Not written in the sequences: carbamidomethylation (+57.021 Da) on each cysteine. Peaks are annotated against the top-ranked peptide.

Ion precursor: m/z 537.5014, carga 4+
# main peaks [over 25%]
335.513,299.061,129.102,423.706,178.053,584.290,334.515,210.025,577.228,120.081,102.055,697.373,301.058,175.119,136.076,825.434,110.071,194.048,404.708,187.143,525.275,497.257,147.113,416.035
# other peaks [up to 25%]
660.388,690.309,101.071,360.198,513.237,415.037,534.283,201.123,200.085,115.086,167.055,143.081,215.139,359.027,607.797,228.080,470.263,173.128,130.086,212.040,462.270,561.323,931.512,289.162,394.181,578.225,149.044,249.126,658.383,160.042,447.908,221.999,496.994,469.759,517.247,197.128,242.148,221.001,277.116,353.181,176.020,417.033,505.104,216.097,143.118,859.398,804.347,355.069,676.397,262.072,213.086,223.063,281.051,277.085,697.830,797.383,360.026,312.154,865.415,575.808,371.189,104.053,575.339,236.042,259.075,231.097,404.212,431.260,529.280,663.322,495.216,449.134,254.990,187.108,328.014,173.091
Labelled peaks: 175.119 [y1]; 289.162 [y2]; 360.198 [y3]; 497.257 [y4]; 584.290 [y5]; 697.373 [y6]; 825.434 [y7]; 469.759 [y8²⁺]; 534.283 [y9²⁺]; 607.797 [y10²⁺]; 577.228 [b5]; 690.309 [b6]; 804.347 [b7]; 404.212 [y7-H2O²⁺]; 404.708 [y7-NH3²⁺]; 525.275 [y9-H2O²⁺]; 663.322 [y11-H2O²⁺]; 353.181 [int. EIQ-H2O]; 371.189 [int. EIQ]; 449.134 [int. M[Oxidation]EGD]; 101.071 [imm. Q]; 102.055 [imm. E]; 104.053 [imm. M]; 110.071 [imm. H]
Best hit: KM[Oxidation]EGDLNEM[Oxidation]EIQLSHANR
Confidence in the match: confident
Mods: oxidation on M2 and oxidation on M9
Theoretical neutral mass: 2145.9783 Da
Cleavages seen: 13 of 17
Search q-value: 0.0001

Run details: Species listed for the study: Homo sapiens and Mus musculus. Recorded for this sample: material: heart; time: neonatal (postnatal day 1); extract: mitochondria-enriched protein extract. Protease used: trypsin. Measurements were performed with Q Exactive as the instrument.